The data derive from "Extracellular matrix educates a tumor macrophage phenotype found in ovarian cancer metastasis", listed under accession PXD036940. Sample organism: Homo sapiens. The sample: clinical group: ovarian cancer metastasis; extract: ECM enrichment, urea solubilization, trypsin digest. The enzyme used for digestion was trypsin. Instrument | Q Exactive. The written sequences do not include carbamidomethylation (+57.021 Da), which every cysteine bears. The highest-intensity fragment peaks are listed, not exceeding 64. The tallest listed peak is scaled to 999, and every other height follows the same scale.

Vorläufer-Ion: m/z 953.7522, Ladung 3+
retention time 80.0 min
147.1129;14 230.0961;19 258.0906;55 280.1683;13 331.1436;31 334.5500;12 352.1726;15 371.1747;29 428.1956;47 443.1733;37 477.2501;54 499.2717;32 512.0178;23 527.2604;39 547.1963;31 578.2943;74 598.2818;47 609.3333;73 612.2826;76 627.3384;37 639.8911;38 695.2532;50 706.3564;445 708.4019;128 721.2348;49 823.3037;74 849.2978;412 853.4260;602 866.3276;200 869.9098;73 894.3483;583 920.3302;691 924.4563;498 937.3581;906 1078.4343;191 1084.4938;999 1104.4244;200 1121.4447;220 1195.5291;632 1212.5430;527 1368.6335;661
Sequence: no confident match